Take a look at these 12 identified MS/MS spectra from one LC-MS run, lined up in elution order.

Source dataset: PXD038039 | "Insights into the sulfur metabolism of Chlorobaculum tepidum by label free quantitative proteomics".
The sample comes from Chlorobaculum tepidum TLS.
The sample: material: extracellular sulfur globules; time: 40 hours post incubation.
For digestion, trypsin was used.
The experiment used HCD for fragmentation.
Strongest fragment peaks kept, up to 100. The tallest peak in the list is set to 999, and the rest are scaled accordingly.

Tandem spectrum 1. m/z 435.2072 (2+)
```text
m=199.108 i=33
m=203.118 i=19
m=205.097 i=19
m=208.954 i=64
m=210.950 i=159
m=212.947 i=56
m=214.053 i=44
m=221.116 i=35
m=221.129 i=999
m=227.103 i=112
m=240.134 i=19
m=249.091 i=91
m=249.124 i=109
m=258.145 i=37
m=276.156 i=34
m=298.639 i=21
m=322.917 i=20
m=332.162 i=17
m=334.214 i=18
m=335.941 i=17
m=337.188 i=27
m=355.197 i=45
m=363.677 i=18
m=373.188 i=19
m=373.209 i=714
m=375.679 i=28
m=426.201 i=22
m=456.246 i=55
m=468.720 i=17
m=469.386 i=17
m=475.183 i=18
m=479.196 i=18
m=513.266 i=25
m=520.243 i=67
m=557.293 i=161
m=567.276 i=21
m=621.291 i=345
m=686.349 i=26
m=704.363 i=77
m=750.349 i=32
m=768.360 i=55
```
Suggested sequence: TFTM[+15.9949]PEK, near certain, 99%
Mods: oxidation on M4
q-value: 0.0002
Taxon: Chlorobaculum tepidum
Residues whose order the peaks leave open: E6-K7
Labelled peaks: y2 276.156, y3 373.209, y4 520.243, y5 621.291, y6 768.360, b2 249.124, y2-18 258.145, y3-18 355.197, y4-64 456.246, y5-64 557.293, y6-64 704.363, y6-18 750.349, y6-18^2+ 375.679, b3-18 332.162, b4-18 479.196, a2 221.129, precursor-18^2+ 426.201, int. PE-28 199.108, int. PE 227.103, int. TM[+15.9949] 249.091, int. TM[+15.9949]PE 475.183

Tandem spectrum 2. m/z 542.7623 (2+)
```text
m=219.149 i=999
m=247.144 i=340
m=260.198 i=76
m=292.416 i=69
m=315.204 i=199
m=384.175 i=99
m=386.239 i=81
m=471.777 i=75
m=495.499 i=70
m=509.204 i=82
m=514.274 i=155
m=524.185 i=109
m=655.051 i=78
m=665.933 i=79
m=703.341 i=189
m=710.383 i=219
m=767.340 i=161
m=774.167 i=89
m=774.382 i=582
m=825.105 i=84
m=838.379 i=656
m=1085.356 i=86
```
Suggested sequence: FVASM[+15.9949]M[+15.9949]APAK, very likely, 90%
Mods: oxidation on M5 and oxidation on M6
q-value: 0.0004
Taxon: Chlorobaculum tepidum
Residues whose order the peaks leave open: F1-V2, S4-M6, P8-K10
Labelled peaks: y3 315.204, y4 386.239, y7 767.340, y7^2+ 384.175, y8 838.379, b2 247.144, y7-64 703.341, y8-64 774.382, a2 219.149

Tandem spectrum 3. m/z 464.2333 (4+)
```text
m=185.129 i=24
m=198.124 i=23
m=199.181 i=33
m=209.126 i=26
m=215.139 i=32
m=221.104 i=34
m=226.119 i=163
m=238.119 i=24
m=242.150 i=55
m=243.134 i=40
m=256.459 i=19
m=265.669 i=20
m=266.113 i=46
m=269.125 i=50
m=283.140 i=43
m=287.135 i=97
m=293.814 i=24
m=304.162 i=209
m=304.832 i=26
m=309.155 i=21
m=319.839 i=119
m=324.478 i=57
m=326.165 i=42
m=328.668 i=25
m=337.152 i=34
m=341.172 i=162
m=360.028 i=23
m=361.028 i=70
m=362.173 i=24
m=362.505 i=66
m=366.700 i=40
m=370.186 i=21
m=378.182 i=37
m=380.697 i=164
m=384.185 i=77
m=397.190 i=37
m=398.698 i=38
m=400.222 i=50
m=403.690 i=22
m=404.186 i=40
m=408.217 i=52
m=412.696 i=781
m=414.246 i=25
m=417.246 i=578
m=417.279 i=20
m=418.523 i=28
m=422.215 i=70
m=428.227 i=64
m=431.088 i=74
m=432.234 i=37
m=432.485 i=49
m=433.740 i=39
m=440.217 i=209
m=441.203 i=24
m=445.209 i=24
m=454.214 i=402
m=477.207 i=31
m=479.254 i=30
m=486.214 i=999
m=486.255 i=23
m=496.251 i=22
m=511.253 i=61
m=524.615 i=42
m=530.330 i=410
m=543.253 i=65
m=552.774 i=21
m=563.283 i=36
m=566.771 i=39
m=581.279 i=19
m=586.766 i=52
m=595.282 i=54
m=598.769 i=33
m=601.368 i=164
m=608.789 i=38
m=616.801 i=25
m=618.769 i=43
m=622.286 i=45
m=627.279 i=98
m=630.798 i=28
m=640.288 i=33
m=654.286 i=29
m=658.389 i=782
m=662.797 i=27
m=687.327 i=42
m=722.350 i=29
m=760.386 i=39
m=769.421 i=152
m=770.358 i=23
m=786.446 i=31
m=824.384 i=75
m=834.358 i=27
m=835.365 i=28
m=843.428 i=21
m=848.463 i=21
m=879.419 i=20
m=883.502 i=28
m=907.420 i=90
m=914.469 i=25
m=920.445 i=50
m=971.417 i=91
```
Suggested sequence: HM[+15.9949]RPTQGM[+15.9949]PQGAIIER, near certain, 99%
Mods: oxidation on M2 and oxidation on M8
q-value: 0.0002
Taxon: Chlorobaculum tepidum
Residues whose order the peaks leave open: H1-R3, P4-Q6, E15-R16
Labelled peaks: y2 304.162, y3 417.246, y3^2+ 209.126, y4 530.330, y4^2+ 265.669, y5 601.368, y6 658.389, y7 786.446, y8 883.502, b3 441.203, b3^2+ 221.104, b6^2+ 384.185, b6^3+ 256.459, b7 824.384, b7^2+ 412.696, b8 971.417, b8^2+ 486.214, b8^3+ 324.478, b10^2+ 598.769, b11^2+ 627.279, b11^3+ 418.523, b12^2+ 662.797, y2-17 287.135, y3-17 400.222, y7-17 769.421, y8-17^2+ 433.740, b7-64 760.386, b7-18^2+ 403.690, b7-17^2+ 404.186, b8-64 907.420, b8-18^2+ 477.207, b11-17^2+ 618.769, b12-17^2+ 654.286, int. AI 185.129, int. PQ-28 198.124, int. IE-28 215.139, int. PQ 226.119, int. GAI 242.150, int. IE 243.134, int. PQG 283.140

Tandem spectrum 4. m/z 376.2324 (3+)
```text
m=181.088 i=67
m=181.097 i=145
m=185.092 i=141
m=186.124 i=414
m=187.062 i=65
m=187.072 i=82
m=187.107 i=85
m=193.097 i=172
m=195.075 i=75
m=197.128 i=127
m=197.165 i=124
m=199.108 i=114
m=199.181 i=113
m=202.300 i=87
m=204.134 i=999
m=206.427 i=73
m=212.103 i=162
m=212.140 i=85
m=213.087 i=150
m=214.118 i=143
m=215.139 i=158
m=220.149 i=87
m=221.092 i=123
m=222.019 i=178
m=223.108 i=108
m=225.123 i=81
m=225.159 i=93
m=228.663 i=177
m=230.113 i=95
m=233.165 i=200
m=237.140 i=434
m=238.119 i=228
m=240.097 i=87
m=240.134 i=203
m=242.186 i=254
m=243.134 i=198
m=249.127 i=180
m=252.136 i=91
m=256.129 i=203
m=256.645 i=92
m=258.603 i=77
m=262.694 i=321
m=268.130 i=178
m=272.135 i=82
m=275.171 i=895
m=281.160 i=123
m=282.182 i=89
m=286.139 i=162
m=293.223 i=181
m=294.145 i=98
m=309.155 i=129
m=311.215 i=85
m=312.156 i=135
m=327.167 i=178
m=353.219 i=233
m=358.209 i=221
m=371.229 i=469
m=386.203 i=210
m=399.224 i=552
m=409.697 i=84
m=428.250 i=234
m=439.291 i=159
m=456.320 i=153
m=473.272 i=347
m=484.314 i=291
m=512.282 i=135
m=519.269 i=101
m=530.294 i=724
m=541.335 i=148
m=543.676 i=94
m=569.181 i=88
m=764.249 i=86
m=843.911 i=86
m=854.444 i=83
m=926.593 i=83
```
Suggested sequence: LKELIGPTAGK, near certain, 99%
Mods: none
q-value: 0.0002
Taxon: Chlorobaculum tepidum
Residues whose order the peaks leave open: L1-K2, P7-T8, G10-K11
Labelled peaks: y2 204.134, y3 275.171, y5 473.272, y5^2+ 237.140, y6 530.294, b2 242.186, b3 371.229, b4 484.314, y2-18 186.124, y2-17 187.107, y4-18 358.209, y6-18 512.282, y6-18^2+ 256.645, b2-17 225.159, b3-18 353.219, a4 456.320, int. TAG-18 212.103, int. TAG 230.113, int. GPT-18 238.119, int. GPT 256.129, int. GPTA 327.167

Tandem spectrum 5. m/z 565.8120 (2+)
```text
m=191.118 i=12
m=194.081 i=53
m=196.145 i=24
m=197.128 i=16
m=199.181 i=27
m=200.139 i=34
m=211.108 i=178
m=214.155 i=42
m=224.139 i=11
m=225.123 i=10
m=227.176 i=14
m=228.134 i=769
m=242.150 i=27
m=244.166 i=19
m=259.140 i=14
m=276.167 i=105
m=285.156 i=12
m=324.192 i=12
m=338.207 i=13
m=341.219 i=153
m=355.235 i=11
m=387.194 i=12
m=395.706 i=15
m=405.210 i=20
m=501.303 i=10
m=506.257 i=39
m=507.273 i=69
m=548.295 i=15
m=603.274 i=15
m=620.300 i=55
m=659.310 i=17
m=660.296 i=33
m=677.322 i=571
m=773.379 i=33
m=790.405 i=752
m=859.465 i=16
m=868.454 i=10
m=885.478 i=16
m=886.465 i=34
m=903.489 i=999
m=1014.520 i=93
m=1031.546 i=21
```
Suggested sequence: VQILGNTETR, near certain, 99%
Mods: none
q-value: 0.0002
Taxon: Chlorobaculum tepidum
Residues whose order the peaks leave open: T9-R10
Labelled peaks: y2 276.167, y3 405.210, y4 506.257, y5 620.300, y6 677.322, y7 790.405, y7^2+ 395.706, y8 903.489, y9 1031.546, b2 228.134, b3 341.219, y2-17 259.140, y5-17 603.274, y6-18 659.310, y6-17 660.296, y7-17 773.379, y8-18 885.478, y8-17 886.465, y9-17 1014.520, y9-18^2+ 507.273, b2-17 211.108, b3-17 324.192, a2 200.139, int. IL-28 199.181, int. QI-28 214.155, int. IL 227.176, int. QI 242.150, int. LGN 285.156, int. QIL 355.235

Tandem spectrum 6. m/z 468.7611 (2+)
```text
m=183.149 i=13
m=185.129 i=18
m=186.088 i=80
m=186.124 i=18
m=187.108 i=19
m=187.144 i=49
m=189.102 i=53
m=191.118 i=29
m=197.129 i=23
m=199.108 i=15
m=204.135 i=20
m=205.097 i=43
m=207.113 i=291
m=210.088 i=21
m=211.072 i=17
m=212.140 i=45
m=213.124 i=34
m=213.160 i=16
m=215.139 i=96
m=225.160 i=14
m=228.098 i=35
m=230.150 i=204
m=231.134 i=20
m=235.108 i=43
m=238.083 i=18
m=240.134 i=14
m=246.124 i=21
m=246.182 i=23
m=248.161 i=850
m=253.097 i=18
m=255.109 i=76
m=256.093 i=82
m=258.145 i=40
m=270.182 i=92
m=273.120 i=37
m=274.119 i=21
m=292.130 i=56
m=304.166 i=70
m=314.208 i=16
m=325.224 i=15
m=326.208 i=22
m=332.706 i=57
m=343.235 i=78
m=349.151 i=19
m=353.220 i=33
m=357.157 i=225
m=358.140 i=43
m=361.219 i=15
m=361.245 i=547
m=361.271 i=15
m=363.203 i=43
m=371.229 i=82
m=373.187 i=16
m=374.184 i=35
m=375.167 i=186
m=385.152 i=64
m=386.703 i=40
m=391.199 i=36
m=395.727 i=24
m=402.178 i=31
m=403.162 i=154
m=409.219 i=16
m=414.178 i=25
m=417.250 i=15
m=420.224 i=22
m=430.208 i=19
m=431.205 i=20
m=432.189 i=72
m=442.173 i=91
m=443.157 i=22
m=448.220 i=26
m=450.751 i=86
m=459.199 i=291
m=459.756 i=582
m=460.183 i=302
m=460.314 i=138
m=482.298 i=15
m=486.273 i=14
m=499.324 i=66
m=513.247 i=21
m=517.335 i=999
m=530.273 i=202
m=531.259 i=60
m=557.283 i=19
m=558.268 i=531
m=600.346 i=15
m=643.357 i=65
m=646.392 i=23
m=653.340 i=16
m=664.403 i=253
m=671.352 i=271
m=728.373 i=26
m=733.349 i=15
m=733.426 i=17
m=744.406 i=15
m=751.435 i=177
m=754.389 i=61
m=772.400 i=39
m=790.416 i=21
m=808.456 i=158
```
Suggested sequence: QGSFGVLTK, near certain, 99%
Mods: none
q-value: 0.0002
Taxon: Chlorobaculum tepidum
Residues whose order the peaks leave open: none
Labelled peaks: y2 248.161, y3 361.245, y4 460.314, y5 517.335, y6 664.403, y6^2+ 332.706, y7 751.435, y8 808.456, b2 186.088, b3 273.120, b8 790.416, y2-18 230.150, y2-17 231.134, y3-18 343.235, y5-18 499.324, y6-18 646.392, y7-18 733.426, y8-18^2+ 395.727, b3-18 255.109, b3-17 256.093, b4-18 402.178, b4-17 403.162, b5-18 459.199, b5-17 460.183, b6-18 558.268, b7-18 671.352, b8-18 772.400, precursor-18^2+ 459.756, int. LT-28 187.144, int. LT-18 197.129, int. FG 205.097, int. SF-28 207.113, int. VL 213.160, int. LT 215.139, int. SF 235.108, int. GVL 270.182, int. GSF-18 274.119, int. GSF 292.130, int. FGV 304.166, int. VLT 314.208, int. GSFG 349.151, int. GVLT 371.229, int. SFGV 391.199, int. FGVL 417.250

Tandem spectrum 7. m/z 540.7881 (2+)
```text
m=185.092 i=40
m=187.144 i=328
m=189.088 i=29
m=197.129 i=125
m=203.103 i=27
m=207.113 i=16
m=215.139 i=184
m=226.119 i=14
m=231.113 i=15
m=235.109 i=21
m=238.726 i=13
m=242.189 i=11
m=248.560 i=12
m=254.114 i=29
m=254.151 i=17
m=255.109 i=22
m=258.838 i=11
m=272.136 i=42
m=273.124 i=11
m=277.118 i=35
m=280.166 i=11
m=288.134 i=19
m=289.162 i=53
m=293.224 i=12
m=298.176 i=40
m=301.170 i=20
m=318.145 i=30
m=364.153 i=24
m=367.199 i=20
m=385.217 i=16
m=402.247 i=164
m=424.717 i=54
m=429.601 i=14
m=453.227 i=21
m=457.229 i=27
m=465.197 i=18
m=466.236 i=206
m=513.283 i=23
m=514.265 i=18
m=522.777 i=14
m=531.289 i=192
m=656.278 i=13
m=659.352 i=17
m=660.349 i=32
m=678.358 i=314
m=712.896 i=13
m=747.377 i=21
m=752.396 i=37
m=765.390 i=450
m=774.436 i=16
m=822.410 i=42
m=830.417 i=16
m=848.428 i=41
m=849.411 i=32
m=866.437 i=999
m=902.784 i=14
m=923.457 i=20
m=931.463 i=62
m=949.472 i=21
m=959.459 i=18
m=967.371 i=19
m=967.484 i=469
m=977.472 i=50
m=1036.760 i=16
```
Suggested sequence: ITTSFELNR, near certain, 99%
Mods: none
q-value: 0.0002
Taxon: Chlorobaculum tepidum
Residues whose order the peaks leave open: N8-R9
Labelled peaks: y2 289.162, y3 402.247, y4 531.289, y5 678.358, y6 765.390, y7 866.437, y8 967.484, b2 215.139, y2-17 272.136, y3-17 385.217, y4-18 513.283, y4-17 514.265, y5-18 660.349, y6-18 747.377, y7-18 848.428, y7-17 849.411, y7-18^2+ 424.717, y8-18 949.472, b2-18 197.129, b3-18 298.176, a2 187.144, int. TT-18 185.092, int. TS 189.088, int. TT 203.103, int. SF-28 207.113, int. SF 235.109, int. FE 277.118, int. SFE 364.153, int. TSFE 465.197

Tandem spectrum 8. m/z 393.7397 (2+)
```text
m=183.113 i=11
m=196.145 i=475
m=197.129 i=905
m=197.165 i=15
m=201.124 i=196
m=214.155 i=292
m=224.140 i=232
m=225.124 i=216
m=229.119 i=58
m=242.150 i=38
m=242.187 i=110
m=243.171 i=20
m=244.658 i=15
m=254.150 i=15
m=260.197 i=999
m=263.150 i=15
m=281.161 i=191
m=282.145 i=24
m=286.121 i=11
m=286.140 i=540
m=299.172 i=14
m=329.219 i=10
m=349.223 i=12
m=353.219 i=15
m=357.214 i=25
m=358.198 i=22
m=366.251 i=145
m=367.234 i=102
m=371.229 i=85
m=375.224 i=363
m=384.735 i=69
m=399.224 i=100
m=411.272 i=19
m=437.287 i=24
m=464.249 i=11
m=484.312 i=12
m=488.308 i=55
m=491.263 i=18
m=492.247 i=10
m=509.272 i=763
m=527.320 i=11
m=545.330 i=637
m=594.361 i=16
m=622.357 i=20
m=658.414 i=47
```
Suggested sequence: QLGIDIK, near certain, 99%
Mods: none
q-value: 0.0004
Taxon: Chlorobaculum tepidum
Residues whose order the peaks leave open: I6-K7
Labelled peaks: y2 260.197, y3 375.224, y4 488.308, y4^2+ 244.658, y5 545.330, y6 658.414, b2 242.150, b3 299.172, y2-18 242.187, y2-17 243.171, y3-18 357.214, y3-17 358.198, y5-18 527.320, b2-18 224.140, b2-17 225.124, b3-18 281.161, b3-17 282.145, b5-18 509.272, b6-18 622.357, a2 214.155, precursor-18^2+ 384.735, int. ID-28 201.124, int. ID 229.119, int. GID 286.140, int. LGID 399.224

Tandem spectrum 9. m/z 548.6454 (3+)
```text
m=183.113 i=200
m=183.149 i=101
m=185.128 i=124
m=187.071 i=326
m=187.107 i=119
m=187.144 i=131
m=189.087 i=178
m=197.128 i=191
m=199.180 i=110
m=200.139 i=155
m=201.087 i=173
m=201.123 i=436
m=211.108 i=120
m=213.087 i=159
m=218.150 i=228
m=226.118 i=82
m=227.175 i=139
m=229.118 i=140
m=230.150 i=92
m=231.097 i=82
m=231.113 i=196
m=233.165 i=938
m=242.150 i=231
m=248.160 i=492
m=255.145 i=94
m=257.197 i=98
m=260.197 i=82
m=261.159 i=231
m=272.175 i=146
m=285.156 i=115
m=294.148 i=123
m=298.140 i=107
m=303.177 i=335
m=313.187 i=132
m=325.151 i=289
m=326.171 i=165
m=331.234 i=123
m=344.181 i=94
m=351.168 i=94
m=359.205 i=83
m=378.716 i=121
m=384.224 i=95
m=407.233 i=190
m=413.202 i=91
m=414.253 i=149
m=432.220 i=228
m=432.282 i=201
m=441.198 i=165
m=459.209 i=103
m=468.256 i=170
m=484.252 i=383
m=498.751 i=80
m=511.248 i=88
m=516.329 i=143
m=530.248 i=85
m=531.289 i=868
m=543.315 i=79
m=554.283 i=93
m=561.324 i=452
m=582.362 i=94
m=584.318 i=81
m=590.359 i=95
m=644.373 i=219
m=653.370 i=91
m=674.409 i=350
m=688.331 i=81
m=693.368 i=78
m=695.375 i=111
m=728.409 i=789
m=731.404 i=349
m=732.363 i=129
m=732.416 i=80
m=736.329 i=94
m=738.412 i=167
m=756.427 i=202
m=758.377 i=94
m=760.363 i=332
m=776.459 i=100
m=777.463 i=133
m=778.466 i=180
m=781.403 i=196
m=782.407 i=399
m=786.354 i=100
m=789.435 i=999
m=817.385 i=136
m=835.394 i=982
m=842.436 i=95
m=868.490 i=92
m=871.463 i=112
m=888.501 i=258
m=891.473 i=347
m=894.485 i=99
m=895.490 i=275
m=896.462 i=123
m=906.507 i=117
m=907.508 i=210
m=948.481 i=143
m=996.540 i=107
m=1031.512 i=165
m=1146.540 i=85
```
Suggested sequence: KKPLDSSVDLETIAK, near certain, 99%
Mods: none
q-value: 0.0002
Taxon: Chlorobaculum tepidum
Residues whose order the peaks leave open: P3-D5, A14-K15
Labelled peaks: y2 218.150, y3 331.234, y4 432.282, y5 561.324, y6 674.409, y7 789.435, y8 888.501, b2 257.197, b5 582.362, b7 756.427, b7^2+ 378.716, y2-18 200.139, y2-17 201.123, y5-18 543.315, b7-18 738.412
Another precursor seems to contribute: FIVRPDYEG/2 at m/z 548.28, with b2 261.159, b4 516.329, b6 728.409, y6 736.329, y7 835.394, b7 891.473, y8 948.481

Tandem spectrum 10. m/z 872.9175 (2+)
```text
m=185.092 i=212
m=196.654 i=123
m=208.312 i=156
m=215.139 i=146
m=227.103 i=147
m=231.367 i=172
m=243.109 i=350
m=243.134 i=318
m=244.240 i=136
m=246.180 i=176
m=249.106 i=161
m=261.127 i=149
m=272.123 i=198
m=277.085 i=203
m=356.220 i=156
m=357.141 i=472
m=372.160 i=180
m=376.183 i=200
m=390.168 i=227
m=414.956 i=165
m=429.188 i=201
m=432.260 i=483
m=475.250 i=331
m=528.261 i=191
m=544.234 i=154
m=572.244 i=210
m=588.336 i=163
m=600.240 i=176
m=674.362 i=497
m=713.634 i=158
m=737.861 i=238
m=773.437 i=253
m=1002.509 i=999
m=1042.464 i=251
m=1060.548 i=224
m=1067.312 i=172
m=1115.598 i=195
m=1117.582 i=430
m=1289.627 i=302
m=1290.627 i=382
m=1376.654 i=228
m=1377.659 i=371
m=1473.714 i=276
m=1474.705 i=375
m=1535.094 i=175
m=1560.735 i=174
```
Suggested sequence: AAEPSGDGWTVNQWVK, near certain, 99%
Mods: none
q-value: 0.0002
Taxon: Chlorobaculum tepidum
Residues whose order the peaks leave open: A1-E3, G6-D7, W9-T10, N12-Q13, V15-K16
Labelled peaks: y2 246.180, y3 432.260, y5 674.362, y6 773.437, y8 1060.548, y9 1117.582, y11 1289.627, y12 1376.654, y13 1473.714, b3 272.123, int. PSGD 357.141, int. NQW 429.188, int. PSGDGW 600.240, y11 13C 1290.627, y12 13C 1377.659, y13 13C 1474.705

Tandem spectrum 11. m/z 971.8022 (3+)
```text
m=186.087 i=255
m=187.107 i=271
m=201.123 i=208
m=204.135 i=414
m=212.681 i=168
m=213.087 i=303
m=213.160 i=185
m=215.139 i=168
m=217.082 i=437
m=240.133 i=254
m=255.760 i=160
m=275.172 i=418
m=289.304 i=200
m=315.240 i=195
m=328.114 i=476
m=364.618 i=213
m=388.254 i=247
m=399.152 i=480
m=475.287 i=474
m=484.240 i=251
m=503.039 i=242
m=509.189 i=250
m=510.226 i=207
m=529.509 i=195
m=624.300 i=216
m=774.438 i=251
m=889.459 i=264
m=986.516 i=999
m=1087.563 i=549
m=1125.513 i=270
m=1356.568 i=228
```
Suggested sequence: TDYEKM[+15.9949]ILDVETDGSITPDDAISLAGK, very likely, 90%
Mods: oxidation on M6
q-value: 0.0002
Taxon: Chlorobaculum tepidum
Residues whose order the peaks leave open: T1-D2, Y3-E4, K5-D9, V10-I16, D20-I22, G26-K27
Labelled peaks: y2 204.135, y3 275.172, y4 388.254, y5 475.287, y8 774.438, y9 889.459, y10 986.516, y11 1087.563, b2 217.082, b4 509.189, b9 1125.513, y2-17 187.107, int. SI 201.123, int. PD 213.087, int. IT 215.139, int. PDD 328.114, int. PDDA 399.152

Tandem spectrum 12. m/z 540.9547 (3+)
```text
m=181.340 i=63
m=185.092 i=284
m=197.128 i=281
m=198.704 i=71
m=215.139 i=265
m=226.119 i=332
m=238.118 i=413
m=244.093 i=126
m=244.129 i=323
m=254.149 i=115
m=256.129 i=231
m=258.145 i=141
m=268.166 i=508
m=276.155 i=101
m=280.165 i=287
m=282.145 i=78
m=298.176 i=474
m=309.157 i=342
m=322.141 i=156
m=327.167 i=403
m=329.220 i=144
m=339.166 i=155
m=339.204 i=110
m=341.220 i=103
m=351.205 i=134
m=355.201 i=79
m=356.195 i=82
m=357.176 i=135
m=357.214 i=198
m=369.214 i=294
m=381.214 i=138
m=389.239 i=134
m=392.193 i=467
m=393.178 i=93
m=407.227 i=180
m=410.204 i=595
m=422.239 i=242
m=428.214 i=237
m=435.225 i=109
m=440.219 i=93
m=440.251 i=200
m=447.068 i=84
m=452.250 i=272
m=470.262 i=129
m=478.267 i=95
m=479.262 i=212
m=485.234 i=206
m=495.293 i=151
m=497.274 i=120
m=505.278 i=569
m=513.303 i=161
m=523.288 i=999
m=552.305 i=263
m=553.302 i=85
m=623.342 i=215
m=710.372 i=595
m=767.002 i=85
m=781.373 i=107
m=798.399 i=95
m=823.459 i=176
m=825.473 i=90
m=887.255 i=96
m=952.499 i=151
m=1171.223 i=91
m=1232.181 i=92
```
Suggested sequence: LQNELAELSAYLEK, near certain, 99%
Mods: none
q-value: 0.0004
Taxon: Chlorobaculum tepidum
Residues whose order the peaks leave open: L1-N3, L5-A6, E13-K14
Labelled peaks: y2 276.155, y3 389.239, y4 552.305, y5 623.342, y6 710.372, y7 823.459, y8 952.499, b3 356.195, b4 485.234, b7 798.399, y2-18 258.145, b3-17 339.166, b7-17 781.373